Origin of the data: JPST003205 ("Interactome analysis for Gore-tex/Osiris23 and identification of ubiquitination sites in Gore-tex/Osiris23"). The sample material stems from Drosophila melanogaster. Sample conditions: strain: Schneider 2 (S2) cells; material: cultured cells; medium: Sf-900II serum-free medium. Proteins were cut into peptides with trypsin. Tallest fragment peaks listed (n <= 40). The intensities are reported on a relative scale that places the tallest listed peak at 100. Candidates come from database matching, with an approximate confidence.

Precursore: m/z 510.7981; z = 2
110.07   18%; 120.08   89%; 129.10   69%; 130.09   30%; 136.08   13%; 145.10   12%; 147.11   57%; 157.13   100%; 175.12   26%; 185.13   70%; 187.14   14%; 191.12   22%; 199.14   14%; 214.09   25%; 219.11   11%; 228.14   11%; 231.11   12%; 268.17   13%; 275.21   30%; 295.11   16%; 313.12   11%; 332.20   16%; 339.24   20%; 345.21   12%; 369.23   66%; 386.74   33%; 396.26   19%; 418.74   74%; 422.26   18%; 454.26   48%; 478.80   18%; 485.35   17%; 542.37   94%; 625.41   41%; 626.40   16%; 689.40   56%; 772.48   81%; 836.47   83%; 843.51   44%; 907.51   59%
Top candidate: LAFM[Oxidation]GPLKK [very strong, 99%]
Elemental formula: C48H81N11O11S; Monoisotopic mass: 1019.5838 Da; Mass error: -2.1 ppm; Bonds covered: 7 of 8; Neutral mass: 1019.582 Da; Stretches of unproven order: P6-L7
Explained peaks:
110.07   18% <unknown>; 120.08   89% <Imm-F>; 129.10   69% <y1-H2O>; 130.09   30% <y1-NH3>; 136.08   13% <unknown>; 145.10   12% <unknown>; 147.11   57% <y1>; 157.13   100% <a2>; 175.12   26% <unknown>; 185.13   70% <b2>; 187.14   14% <unknown>; 191.12   22% <internal AF-CO>; 199.14   14% <unknown>; 214.09   25% <unknown>; 219.11   11% <internal AF>; 228.14   11% <unknown>; 231.11   12% <unknown>; 268.17   13% <internal GPL>; 275.21   30% <y2>; 295.11   16% <internal FM[Oxidation]>; 313.12   11% <unknown>; 332.20   16% <b3>; 339.24   20% <internal PLK>; 345.21   12% <y6^2>; 369.23   66% <unknown>; 386.74   33% <y7-CH4SO^2>; 396.26   19% <internal GPLK>; 418.74   74% <y7^2>; 422.26   18% <y8-CH4SO^2>; 454.26   48% <y8^2>; 478.80   18% <precursor-CH4SO^2>; 485.35   17% <y4>; 542.37   94% <y5>; 625.41   41% <y6-CH4SO>; 626.40   16% <unknown>; 689.40   56% <y6>; 772.48   81% <y7-CH4SO>; 836.47   83% <y7>; 843.51   44% <y8-CH4SO>; 907.51   59% <y8>